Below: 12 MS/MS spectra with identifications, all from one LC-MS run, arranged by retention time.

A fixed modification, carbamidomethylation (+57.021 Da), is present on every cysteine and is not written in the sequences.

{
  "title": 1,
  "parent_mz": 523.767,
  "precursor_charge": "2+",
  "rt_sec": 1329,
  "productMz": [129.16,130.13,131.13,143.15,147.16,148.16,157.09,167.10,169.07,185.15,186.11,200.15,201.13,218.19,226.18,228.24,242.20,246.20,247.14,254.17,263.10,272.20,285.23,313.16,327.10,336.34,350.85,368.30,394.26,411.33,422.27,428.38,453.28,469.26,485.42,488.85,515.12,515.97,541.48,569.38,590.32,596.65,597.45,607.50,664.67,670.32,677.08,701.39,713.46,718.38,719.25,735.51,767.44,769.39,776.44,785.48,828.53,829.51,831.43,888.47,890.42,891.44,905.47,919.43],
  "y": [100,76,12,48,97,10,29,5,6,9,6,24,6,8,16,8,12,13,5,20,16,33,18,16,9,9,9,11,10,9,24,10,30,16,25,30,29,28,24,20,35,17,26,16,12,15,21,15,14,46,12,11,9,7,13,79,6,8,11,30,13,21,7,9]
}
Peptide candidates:
1. RPPAFTDDK [0.99]
Backbone bonds with an ion: 7 of 8
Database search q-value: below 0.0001
Neutral mass: 1045.519 Da
Fragment ions:
- a1, 129.16
- y1, 147.16
- b7, 785.48
- b4, 422.27
- b5, 569.38
- b2, 254.17
- a2, 226.18
- y5++, 313.16
- b6, 670.32
- y8, 890.42
- a4, 394.26
- b7-H2O, 767.44

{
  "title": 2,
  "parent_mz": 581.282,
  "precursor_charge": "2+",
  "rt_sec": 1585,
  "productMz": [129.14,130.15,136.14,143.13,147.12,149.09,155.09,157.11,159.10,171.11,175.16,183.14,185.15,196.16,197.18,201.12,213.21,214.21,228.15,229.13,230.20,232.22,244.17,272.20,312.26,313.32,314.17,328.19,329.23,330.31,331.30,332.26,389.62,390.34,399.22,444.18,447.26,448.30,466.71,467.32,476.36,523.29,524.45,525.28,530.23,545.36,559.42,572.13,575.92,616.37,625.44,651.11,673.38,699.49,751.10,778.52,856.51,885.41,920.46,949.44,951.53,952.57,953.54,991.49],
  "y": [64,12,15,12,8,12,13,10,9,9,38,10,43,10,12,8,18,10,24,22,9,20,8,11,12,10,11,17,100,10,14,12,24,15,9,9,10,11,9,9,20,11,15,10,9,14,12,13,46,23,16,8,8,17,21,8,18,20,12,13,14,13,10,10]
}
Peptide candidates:
1. VLDAM(ox)ATDPGR [0.99]
Backbone bonds with an ion: 9 of 10
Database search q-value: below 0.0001
Neutral mass: 1160.549 Da
Fragment ions:
- y3, 329.23
- a2, 185.15
- y1, 175.16
- y6, 616.37
- y2, 232.22
- b2, 213.21
- b3, 328.19
- y5, 545.36
- y9, 949.44
- y1-H2O, 157.11
- y4, 444.18
- b4, 399.22

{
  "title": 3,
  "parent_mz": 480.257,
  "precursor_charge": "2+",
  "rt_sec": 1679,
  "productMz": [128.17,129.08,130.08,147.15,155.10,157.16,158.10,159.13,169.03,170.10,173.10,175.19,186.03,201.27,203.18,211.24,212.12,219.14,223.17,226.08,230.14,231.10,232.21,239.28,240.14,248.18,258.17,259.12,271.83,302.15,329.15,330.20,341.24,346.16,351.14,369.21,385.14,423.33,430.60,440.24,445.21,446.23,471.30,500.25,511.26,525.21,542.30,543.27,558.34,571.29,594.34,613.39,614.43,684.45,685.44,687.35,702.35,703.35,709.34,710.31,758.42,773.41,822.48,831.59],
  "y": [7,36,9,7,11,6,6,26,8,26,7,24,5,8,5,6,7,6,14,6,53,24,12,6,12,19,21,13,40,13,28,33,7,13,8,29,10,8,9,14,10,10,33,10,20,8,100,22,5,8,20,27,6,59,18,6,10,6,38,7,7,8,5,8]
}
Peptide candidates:
1. QFAAPVNGR [0.99]
Backbone bonds with an ion: 7 of 8
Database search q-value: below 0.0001
Organism: Mycolicibacterium smegmatis
Neutral mass: 958.499 Da
Fragment ions:
- y5, 542.30
- y7, 684.45
- y5++, 271.83
- prec-H2O++, 471.30
- b3-NH3, 330.20
- b3-H2O or y3-NH3, 329.15
- y6, 613.39
- y1, 175.19
- y5 M+1, 543.27
- b2-H2O, 258.17
- a2, 248.18
- y7 M+1, 685.44
- y4++, 223.17
- y3, 346.16
- y4, 445.21
- y8, 831.59
- y1-H2O, 157.16

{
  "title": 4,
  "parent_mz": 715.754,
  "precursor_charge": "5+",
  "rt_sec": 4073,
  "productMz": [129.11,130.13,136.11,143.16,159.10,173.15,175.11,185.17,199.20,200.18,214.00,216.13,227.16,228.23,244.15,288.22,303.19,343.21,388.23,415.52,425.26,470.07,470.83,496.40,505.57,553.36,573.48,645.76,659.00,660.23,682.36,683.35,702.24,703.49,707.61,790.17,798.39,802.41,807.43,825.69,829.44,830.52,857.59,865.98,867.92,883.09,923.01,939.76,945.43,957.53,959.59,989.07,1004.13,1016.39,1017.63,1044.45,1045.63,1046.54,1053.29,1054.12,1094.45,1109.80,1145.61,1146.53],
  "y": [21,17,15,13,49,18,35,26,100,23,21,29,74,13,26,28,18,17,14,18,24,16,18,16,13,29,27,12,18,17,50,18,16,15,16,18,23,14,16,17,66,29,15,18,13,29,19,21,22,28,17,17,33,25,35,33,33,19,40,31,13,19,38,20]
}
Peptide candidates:
1. ILVNELAMRPHNSGHWTMDGAVTSQFEQHLR [0.90]
Backbone bonds with an ion: 9 of 30
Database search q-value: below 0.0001
Organism: Mycolicibacterium smegmatis
Neutral mass: 3573.734 Da
Fragment ions:
- a2, 199.20
- b2, 227.16
- y6, 829.44
- y5, 682.36
- imm(W), 159.10
- y9, 1145.61
- y1, 175.11
- y8 or b18++, 1044.45
- y6 M+1, 830.52
- y4, 553.36
- y2, 288.22
- y7, 957.53
- y9++, 573.48
- y3, 425.26
- y9 M+1, 1146.53
- y5 M+1, 683.35

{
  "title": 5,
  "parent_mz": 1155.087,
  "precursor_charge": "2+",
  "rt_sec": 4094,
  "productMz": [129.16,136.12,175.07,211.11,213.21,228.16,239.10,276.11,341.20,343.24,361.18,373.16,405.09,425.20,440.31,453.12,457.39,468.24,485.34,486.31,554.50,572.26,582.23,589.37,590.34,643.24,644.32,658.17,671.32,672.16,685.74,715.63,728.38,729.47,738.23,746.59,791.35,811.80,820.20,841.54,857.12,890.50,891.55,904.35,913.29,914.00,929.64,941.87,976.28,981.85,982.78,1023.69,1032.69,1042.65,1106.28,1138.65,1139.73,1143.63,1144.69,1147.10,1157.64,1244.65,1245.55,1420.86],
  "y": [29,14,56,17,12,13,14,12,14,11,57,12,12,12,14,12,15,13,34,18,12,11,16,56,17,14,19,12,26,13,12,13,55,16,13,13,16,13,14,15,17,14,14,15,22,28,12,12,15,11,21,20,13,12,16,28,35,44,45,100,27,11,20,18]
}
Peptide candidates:
1. VFTHWGISHTPAALSDLDSVR [0.99]
Backbone bonds with an ion: 10 of 20
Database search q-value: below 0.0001
Organism: Mycolicibacterium smegmatis
Neutral mass: 2308.159 Da
Fragment ions:
- y3, 361.18
- y5, 589.37
- y1, 175.07
- b6, 728.38
- y11, 1143.63
- b4, 485.34
- a10, 1138.65
- b5, 671.32
- y17++, 913.29
- b11-H2O, 1245.55
- y5 M+1, 590.34
- b6 M+1, 729.47
- y7, 791.35
- b7, 841.54
- y16++, 820.20
- b5 M+1, 672.16
- y12, 1244.65
- y3-H2O, 343.24
- y11++ or y5-NH3, 572.26

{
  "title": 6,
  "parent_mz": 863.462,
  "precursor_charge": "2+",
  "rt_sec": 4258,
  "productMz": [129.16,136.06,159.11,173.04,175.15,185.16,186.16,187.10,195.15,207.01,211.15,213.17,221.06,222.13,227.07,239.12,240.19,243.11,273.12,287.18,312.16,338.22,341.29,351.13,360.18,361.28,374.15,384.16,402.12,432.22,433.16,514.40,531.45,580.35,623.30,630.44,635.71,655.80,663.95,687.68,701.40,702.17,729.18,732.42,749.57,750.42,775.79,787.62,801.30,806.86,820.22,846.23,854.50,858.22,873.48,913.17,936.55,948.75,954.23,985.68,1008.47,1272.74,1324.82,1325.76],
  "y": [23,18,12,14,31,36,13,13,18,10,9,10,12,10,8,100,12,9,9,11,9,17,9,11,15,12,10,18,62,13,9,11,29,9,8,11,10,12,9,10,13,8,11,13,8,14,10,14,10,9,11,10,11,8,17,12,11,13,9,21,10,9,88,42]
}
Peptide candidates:
1. THYPLELEAEVGVIR [0.90]
Backbone bonds with an ion: 4 of 14
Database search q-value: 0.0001
Neutral mass: 1724.909 Da
Fragment ions:
- b2, 239.12
- y12, 1324.82
- b3, 402.12
- y12 M+1, 1325.76
- y1, 175.15
- y9, 985.68
- b3-H2O, 384.16
- imm(Y), 136.06
- b2-H2O, 221.06
- a3, 374.15
- a2, 211.15

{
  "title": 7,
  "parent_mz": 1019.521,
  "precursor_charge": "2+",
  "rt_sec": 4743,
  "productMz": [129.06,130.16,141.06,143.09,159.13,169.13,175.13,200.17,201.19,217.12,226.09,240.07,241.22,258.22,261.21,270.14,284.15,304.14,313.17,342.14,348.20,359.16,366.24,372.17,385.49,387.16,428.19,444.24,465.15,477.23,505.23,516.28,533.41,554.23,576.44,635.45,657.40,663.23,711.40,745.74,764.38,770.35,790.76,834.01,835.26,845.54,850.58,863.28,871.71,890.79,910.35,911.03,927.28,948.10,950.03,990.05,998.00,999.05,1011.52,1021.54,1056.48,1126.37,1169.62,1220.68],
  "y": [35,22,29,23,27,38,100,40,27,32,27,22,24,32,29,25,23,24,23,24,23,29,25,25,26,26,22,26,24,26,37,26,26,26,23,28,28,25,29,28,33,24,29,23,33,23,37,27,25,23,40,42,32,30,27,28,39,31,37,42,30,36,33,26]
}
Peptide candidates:
1. TREPGGEWELLAVGVPGDR [0.90]
Backbone bonds with an ion: 5 of 18
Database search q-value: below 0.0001
Organism: Mycolicibacterium smegmatis
Neutral mass: 2037.027 Da
Fragment ions:
- y1, 175.13
- b2, 258.22
- a3, 359.16
- imm(W), 159.13
- y4, 444.24
- b3, 387.16
- y8, 770.35
- b2-NH3, 241.22
- b2-H2O, 240.07

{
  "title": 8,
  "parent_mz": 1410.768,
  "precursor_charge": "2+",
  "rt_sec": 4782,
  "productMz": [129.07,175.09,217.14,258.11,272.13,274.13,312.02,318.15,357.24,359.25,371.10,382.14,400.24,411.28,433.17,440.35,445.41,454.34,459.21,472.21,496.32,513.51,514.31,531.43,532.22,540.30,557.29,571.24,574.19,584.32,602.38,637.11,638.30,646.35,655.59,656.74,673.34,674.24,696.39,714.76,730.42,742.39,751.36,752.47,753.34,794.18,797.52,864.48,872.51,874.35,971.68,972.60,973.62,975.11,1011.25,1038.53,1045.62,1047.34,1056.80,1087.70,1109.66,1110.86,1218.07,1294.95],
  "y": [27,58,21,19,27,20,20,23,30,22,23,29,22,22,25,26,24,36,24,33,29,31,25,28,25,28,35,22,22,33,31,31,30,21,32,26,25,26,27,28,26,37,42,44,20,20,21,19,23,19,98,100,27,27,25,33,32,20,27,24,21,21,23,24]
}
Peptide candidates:
1. MLGTQAAGAAPLVTGAPVKDPETIATAIR [0.90]
Backbone bonds with an ion: 7 of 28
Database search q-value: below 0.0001
Organism: Mycolicibacterium smegmatis
Neutral mass: 2819.521 Da
Fragment ions:
- y9, 971.68
- y1, 175.09
- b6-H2O, 584.32
- b6, 602.38
- y5 or b5, 531.43
- y19++, 975.11
- b8, 730.42
- b7, 673.34
- b10, 872.51
- y3, 359.25
- a2, 217.14

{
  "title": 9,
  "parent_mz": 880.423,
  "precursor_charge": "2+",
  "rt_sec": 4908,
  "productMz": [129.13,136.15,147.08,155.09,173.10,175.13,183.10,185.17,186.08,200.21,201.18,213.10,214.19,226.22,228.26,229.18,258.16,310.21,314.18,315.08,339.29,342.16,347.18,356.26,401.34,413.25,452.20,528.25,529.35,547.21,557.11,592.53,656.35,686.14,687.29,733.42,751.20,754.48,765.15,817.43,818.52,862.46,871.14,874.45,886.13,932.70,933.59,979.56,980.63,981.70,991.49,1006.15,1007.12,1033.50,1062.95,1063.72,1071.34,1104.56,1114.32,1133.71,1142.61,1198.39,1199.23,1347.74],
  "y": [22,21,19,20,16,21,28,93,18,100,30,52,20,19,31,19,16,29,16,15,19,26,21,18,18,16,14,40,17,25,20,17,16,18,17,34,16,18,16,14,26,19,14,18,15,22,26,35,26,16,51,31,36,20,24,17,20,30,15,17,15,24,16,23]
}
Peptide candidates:
1. IVEADQIEEWAEAEK [0.99]
Backbone bonds with an ion: 11 of 14
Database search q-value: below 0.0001
Organism: Mycolicibacterium smegmatis
Neutral mass: 1758.831 Da
Fragment ions:
- a2, 185.17
- b2, 213.10
- y8, 991.49
- b5, 528.25
- y6, 733.42
- y9, 1104.56
- b3, 342.16
- y5, 547.21
- y11, 1347.74
- y1-H2O, 129.13
- y3, 347.18
- y1, 147.08
- y7, 862.46
- b5 M+1, 529.35
- y2-H2O, 258.16
- b6, 656.35
- b4, 413.25
- a3, 314.18

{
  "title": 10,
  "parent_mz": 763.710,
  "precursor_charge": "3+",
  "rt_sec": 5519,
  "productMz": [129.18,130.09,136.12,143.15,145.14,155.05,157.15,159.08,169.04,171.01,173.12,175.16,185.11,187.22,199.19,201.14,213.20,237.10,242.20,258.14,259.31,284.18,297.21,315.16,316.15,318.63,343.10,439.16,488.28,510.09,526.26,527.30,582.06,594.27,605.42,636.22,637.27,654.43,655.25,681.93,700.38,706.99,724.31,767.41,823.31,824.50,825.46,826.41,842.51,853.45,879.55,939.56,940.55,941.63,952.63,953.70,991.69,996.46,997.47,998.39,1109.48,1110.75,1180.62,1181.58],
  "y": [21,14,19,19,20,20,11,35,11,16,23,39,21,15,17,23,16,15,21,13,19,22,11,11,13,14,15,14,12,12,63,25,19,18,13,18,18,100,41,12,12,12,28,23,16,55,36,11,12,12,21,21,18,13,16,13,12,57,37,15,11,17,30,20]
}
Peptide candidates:
1. ATEWVHVELDLGDGLQSYTR [0.99]
Backbone bonds with an ion: 13 of 19
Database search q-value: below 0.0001
Organism: Mycolicibacterium smegmatis
Neutral mass: 2288.108 Da
Fragment ions:
- y5, 654.43
- y4, 526.26
- y9, 996.46
- y7, 824.50
- y5 M+1, 655.25
- y1, 175.16
- y9 M+1, 997.47
- y7 M+1, 825.46
- imm(W), 159.08
- b10, 1180.62
- b6, 724.31
- y4 M+1, 527.30
- b2, 173.12
- y6, 767.41
- b3-H2O, 284.18
- y8, 939.56
- b10 M+1, 1181.58
- a2, 145.14
- imm(Y), 136.12
- b8, 952.63
- y3, 439.16
- y2-H2O, 258.14
- b8 M+1, 953.70
- b4, 488.28
- y1-H2O, 157.15
- y19++ or y10, 1109.48

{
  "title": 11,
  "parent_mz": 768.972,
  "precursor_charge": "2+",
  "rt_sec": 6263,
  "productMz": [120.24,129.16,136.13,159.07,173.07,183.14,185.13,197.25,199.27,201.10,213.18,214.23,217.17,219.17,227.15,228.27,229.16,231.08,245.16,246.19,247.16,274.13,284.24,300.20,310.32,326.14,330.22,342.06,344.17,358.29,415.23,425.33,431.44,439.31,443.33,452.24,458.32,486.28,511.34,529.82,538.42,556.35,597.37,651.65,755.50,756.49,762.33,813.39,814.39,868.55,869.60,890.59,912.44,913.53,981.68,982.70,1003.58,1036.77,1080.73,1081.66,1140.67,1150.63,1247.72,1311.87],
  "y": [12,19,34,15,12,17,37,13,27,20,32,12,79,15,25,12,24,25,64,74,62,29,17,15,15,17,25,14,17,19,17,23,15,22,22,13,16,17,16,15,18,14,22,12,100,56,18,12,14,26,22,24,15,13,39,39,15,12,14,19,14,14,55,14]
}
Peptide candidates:
1. LLTEVLIPELVAAR [0.99]
Backbone bonds with an ion: 6 of 13
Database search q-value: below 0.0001
Organism: Mycolicibacterium smegmatis
Neutral mass: 1535.929 Da
Fragment ions:
- y7, 755.50
- y2, 246.19
- y7 M+1, 756.49
- y9, 981.68
- a2, 199.27
- y8, 868.55
- b2, 227.15
- y2-NH3, 229.16
- b4-H2O, 439.31
- b5-H2O, 538.42
- y5-H2O, 511.34
- b3-H2O, 310.32
- y3-NH3 or a3, 300.20
- y10, 1080.73
- b5, 556.35

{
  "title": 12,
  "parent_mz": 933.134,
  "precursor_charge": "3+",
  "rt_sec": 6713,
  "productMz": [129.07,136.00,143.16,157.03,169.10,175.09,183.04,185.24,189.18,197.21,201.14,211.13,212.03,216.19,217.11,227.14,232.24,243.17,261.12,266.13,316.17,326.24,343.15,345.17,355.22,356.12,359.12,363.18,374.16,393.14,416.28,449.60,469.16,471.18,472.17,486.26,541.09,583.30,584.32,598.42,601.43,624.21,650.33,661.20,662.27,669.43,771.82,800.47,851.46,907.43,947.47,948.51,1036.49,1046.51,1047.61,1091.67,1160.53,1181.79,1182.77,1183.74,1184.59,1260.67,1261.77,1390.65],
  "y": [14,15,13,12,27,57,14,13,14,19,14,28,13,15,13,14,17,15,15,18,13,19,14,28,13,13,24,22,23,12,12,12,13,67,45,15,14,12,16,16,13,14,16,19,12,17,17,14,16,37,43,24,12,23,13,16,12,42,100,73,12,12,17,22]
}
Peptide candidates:
1. STPMGSLDYPFNPVSLALGAEATFVGR [0.90]
Backbone bonds with an ion: 8 of 26
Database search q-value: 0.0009
Neutral mass: 2796.380 Da
Fragment ions:
- y1, 175.09
- y9, 907.43
- y14, 1390.65
- y2, 232.24
- y6, 650.33
- y11, 1091.67
- imm(Y), 136.00
- b2, 189.18
- b23++, 1160.53

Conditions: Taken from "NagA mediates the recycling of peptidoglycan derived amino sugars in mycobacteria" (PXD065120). The sample was sourced from Mycolicibacterium smegmatis. Conditions of this sample: material: whole cells; medium: Middlebrook 7H9; time: mid-exponential phase (OD600 0.8); genotype: wild type. Enzymatic digestion was performed using trypsin. MS/MS acquired on Orbitrap Fusion. Fragments were measured at unit resolution, so match them within 0.5 m/z.